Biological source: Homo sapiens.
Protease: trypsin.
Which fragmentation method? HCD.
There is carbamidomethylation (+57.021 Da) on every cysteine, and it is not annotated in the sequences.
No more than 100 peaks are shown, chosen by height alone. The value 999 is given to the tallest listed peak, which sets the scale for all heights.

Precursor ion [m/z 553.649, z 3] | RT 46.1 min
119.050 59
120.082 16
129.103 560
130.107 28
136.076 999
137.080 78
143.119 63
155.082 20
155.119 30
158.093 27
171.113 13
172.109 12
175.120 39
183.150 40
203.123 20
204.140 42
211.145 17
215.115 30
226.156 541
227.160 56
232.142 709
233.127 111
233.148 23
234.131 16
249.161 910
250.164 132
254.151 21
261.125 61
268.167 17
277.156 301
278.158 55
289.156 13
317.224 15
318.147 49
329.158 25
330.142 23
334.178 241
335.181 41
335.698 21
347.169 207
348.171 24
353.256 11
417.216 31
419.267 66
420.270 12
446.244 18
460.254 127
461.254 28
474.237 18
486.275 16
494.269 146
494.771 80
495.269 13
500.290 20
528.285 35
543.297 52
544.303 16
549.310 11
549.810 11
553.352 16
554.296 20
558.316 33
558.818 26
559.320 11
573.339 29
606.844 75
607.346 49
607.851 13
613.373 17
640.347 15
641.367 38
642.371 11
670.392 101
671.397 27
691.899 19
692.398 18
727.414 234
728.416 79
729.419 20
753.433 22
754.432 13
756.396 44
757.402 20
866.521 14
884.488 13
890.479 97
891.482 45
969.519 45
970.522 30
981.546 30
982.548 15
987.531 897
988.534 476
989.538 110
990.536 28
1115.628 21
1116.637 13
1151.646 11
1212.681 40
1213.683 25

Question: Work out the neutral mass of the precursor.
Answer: The value is 1657.925 Da, the product of (m/z − 1.00728) and 3.

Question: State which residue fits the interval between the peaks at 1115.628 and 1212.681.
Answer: The gap is 97.053, which matches proline (P), residue mass 97.053.

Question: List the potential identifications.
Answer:
  YLGIPKPYGPIIN[+0.9840]GR | 0.99

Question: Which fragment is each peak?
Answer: 136.076 imm Y; 249.161 a2; 987.531 y9; 232.142 y2; 226.156 int PK; 988.534 y9 13C; 277.156 b2; 334.178 b3; 727.414 y7; 347.169 y3; 494.269 y9++; 250.164 a2 13C; 460.254 y4; 989.538 y9 13C2; 670.392 y6; 890.479 y8; 494.771 y9++ 13C; 728.416 y7 13C; 137.080 imm Y 13C; 606.844 y11++; 143.119 int LG-CO; 261.125 int PY; 227.160 int PK 13C; 278.158 b2 13C; 543.297 int PKPYG; 318.147 int PYG; 607.346 y11++ 13C; 891.482 y8 13C; 335.181 b3 13C; 183.150 int IP-CO; 1212.681 y11; 175.120 y1; 641.367 int PYGPII; 528.285 int PYGPI; 558.316 y10++; 215.115 y2-NH3; 573.339 y5; 461.254 y4 13C; 990.536 y9 13C3; 671.397 y6 13C; 158.093 y1-NH3; 558.818 y10++ 13C; 1213.683 y11 13C; 329.158 y3-H2O; 348.171 y3 13C; 330.142 y3-NH3; 335.698 y6++; 1115.628 y10; 155.082 int GP; 729.419 y7 13C2; 691.899 y13++; 446.244 int KPYG; 692.398 y13++ 13C; 268.167 int GIP; 211.145 int IP; 544.303 int PKPYG 13C; 486.275 b9-H2O++; 640.347 int PKPYGP; 495.269 y9++ 13C2; 171.113 int LG; 607.851 y11++ 13C2; 1116.637 y10 13C; 642.371 int PYGPII 13C; 559.320 y10++ 13C2

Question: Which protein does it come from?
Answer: Protein-arginine deiminase type-1 (PADI1, Q9ULC6), residues 595 to 609.

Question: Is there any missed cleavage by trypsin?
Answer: No site was missed.

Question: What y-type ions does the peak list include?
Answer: y1, y2, y3, y4, y5, y6, y7, y8, y9, y10, y11 and y13.